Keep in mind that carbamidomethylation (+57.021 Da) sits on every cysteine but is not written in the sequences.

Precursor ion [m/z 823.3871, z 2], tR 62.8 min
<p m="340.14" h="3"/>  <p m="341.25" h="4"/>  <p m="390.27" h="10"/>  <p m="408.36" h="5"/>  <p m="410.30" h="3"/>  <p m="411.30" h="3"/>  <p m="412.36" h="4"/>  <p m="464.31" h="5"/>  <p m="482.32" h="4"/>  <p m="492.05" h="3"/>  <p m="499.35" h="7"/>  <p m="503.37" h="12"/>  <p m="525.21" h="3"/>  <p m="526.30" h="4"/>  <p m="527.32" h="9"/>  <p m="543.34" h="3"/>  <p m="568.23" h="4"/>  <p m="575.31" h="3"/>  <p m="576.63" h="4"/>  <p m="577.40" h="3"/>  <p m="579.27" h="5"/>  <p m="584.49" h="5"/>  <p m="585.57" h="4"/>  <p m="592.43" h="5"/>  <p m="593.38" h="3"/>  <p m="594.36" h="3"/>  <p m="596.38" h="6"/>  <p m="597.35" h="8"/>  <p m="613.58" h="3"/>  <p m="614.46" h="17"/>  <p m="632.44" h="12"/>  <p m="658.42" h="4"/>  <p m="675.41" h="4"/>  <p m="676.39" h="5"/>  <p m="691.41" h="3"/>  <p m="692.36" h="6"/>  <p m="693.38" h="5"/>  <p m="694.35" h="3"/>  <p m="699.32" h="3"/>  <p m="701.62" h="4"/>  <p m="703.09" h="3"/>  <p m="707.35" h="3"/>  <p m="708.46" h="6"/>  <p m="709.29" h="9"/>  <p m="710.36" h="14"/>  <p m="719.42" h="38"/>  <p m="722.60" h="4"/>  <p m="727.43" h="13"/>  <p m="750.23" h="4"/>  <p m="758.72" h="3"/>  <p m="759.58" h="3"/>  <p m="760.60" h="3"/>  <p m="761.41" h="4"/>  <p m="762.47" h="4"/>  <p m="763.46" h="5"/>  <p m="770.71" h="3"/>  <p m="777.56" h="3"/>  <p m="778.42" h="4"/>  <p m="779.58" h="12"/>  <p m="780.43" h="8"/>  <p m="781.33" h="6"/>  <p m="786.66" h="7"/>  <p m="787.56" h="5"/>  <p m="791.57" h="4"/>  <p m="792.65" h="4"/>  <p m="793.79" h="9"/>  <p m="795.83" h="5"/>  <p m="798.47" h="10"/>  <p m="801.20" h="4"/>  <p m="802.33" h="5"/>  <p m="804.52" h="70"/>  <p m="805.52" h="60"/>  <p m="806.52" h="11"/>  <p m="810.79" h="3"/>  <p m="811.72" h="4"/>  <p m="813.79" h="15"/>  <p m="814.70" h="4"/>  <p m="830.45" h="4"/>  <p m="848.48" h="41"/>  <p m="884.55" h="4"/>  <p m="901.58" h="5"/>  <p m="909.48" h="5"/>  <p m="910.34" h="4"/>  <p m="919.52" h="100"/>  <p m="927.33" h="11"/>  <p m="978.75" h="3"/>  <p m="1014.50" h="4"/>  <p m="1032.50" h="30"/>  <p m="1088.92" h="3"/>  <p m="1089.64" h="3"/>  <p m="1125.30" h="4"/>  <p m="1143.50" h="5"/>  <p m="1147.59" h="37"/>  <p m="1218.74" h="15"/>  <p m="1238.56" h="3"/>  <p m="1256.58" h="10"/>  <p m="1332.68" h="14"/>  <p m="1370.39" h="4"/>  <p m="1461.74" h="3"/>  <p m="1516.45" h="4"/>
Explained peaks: {"y3 +NTR": 390.27, "y4 +I": 503.37, "y5 +E": 632.44, "y6 +S": 719.42, "y7 +E": 848.48, "y8 +A": 919.52, "y9 +I": 1032.50, "y10 +D": 1147.59, "y11 +A": 1218.74, "y12 +N": 1332.68, "y13 +E": 1461.74, "b5": 499.35, "b7 +DI": 727.43, "b8 +A": 798.47, "b9 +E": 927.33, "b10 +S": 1014.50, "b11 +E": 1143.50, "b12 +I": 1256.58, "y7-H2O": 830.45, "y8-H2O": 901.58, "b4-H2O": 410.30, "b5-NH3": 482.32, "b6-H2O": 596.38, "b6-NH3": 597.35, "b7-H2O": 709.29, "b7-NH3": 710.36, "b9-H2O": 909.48, "b12-H2O": 1238.56, "y5-H2O or b6": 614.46}
Top candidate: SPENADIAESEINTR
Reliability: near certain
Modifications: none
Calculated mass: 1644.7591 Da
Precursor error: +0.3 ppm
Matched intensity: 50%
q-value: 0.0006
Source protein: Pre-rRNA-processing protein FHL1 (FHL1, P39521)
Organism: Saccharomyces cerevisiae

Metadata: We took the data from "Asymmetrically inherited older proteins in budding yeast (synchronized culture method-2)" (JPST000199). The sample derives from Saccharomyces cerevisiae. The study seeks yeast proteins whose older copies are preferentially retained by mother cells at division, which may contribute to replicative aging. Virgin G1 cells were grown through one synchronized cycle while newly synthesized proteins were labelled with stable-isotope amino acids; mother and daughter cells were then separated and their proteomes analysed in three datasets, each fractionated. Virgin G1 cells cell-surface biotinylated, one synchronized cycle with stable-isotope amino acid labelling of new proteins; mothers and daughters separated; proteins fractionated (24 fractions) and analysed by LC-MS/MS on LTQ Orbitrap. Sample details: run type: fraction series; material: daughter cells; time: one synchronized cell cycle from virgin G1 cells; fraction: 2. Enzyme used for proteolysis: trypsin. The instrument in this experiment was LTQ Orbitrap. Fragment tolerance: 0.5 m/z.